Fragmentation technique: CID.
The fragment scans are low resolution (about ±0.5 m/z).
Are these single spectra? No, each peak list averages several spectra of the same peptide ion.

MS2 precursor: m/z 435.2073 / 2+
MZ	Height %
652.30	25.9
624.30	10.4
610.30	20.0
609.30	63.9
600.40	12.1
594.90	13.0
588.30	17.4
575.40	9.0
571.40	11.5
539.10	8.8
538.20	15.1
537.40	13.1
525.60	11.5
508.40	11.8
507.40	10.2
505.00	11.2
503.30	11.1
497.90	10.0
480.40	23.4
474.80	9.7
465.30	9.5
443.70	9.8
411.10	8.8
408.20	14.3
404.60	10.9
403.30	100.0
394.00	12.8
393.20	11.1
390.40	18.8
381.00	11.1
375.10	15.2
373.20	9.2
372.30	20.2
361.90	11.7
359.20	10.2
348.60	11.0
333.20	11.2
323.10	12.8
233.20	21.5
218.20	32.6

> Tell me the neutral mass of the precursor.
Using (m/z − 1.00728) × 2, the mass is 868.400 Da.

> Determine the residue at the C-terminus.
K (lysine).

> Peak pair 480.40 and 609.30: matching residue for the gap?
The gap amounts to 128.90; the matching residue is glutamate (E) at residue mass 129.04.

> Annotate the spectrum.
y2 = 218.20, y3 = 333.20, y4 = 480.40, y5 = 609.30, y6++ = 361.90, b5 = 652.30, b3-H2O = 372.30, a2 = 233.20, y5 isotope = 610.30

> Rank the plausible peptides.
M[Oxidation]IEFDAK (prob. 99%)

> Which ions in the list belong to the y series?
y2, y3, y4, y5 and y6.

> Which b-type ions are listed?
b5.